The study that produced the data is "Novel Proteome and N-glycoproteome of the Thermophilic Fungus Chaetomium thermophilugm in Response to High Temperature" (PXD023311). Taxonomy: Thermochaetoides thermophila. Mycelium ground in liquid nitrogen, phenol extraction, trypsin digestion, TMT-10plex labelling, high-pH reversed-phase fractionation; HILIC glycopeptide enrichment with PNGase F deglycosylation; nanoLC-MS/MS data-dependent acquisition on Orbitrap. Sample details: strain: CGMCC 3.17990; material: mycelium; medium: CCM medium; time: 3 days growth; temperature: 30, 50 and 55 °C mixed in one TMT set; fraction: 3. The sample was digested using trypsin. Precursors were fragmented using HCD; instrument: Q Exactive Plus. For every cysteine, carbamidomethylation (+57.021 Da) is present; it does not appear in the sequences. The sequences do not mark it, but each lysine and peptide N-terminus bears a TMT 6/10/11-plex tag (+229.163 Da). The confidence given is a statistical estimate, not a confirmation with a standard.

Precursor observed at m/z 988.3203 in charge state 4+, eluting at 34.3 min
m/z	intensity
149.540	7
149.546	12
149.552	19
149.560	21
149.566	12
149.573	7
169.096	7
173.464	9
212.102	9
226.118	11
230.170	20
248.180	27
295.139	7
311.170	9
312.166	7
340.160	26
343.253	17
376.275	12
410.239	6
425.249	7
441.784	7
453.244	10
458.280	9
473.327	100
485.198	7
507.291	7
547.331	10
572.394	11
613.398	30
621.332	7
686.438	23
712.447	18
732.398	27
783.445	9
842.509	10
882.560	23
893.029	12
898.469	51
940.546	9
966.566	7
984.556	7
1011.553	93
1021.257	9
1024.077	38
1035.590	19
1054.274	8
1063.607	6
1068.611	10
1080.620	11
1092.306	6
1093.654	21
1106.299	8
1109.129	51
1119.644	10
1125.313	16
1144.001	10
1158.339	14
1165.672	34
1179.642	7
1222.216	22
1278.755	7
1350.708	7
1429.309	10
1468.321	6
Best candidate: LPVTVEKPTPYTFDLGLLLANDPNPVNVPK as its M+1 isotope
Confidence: high, 90%
Could also be: LPVTVEKPTPYTFDLGLLLAN[+0.9840]DPNPVNVPK [very low, 10%]
A deamidated peptide is hard to tell from a heavier isotope of the unmodified one.
Mods: only the fixed ones
Elemental formula: C176[13C]12H301N38[15N]3O50
Monoisotopic mass: 3948.2585 Da
Protein match: Ribosome biogenesis regulatory protein homolog (HT_0057260, G0SCH6)
Protein positions: 11-40
Measured neutral mass: 3949.252 Da (M+1 peak)
Ion assignments (top candidate):
mz,ion
376.275,y(1)
473.327,y(2)
572.394,y(3)
686.438,y(4)
882.560,y(6)
441.784,y(6) 2+
1093.654,y(8)
547.331,y(8) 2+
343.253,b(1)
613.398,b(7) 2+
712.447,b(9) 2+
842.509,b(11) 2+
893.029,b(12) 2+
966.566,b(13) 2+
1024.077,b(14) 2+
1080.620,b(15) 2+
1109.129,b(16) 2+
1165.672,b(17) 2+
1222.216,b(18) 2+
1278.755,b(19) 2+
1468.321,b(23)-H2O 2+
212.102,int. PN
311.170,int. NPV
410.239,int. PVNV
507.291,int. PVNVP
621.332,int. PNPVNV
230.170,intact tag